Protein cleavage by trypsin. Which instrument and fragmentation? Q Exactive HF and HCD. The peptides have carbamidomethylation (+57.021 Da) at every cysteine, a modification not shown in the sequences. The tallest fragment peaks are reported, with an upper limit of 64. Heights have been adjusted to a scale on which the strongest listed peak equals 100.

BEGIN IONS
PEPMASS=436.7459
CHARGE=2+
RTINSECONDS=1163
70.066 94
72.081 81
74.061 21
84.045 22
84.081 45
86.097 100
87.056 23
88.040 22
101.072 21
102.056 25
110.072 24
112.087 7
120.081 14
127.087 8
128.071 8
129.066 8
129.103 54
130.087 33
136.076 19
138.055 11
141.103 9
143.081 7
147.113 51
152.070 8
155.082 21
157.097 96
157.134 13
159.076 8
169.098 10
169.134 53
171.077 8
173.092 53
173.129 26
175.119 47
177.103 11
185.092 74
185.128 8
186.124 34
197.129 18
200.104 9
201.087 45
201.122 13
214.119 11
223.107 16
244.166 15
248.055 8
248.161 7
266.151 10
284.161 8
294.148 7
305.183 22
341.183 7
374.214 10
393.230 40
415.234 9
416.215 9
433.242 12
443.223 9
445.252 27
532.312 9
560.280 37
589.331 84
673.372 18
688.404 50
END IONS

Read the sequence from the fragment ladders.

Precursor m/z 436.7459, charge 2+, neutral mass 871.477 Da.

The y-ion series, read from the C-terminus, with a start of 19.018 (water plus a proton):
y1 147.113: +128.095 = K
y2 248.161: +101.048 = T
y3 305.183: +57.022 = G
y4 433.242: +128.059 = Q
y5 532.312: +99.070 = V
y6 589.331: +57.019 = G
y7 688.404: +99.073 = V
Whole peptide (MH+) minus the last y ion: 184.08 = maybe P + S; order not shown

From the N-terminus, the b series, with one proton (1.007) as its origin:
b2 185.092: +184.085 = maybe P + S; order not shown
b3 284.161: +99.069 = V
b4 341.183: +57.022 = G

Together the steps give {184.085}VGVQGTK, with each open stretch written as its mass.

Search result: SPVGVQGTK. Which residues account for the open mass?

- SP: calculated 184.085, observed 184.085
Total: 871.476 Da calculated, 871.477 Da from the precursor.

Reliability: firm
Fragment matches:
ion	m/z
y1	147.113
y2	248.161
y3	305.183
y4	433.242
y5	532.312
y6	589.331
y7	688.404
y8²⁺	393.230
b2	185.092
b3	284.161
b4	341.183
y1-H2O	129.103
y1-NH3	130.087
y4-H2O	415.234
y4-NH3	416.215
b3-H2O	266.151
a2	157.097
internal GT	159.076
internal PV-CO	169.134
internal PV	197.129
immonium P	70.066
immonium V	72.081
immonium T	74.061
immonium Q-NH3	84.045
immonium K-NH3	84.081
immonium Q	101.072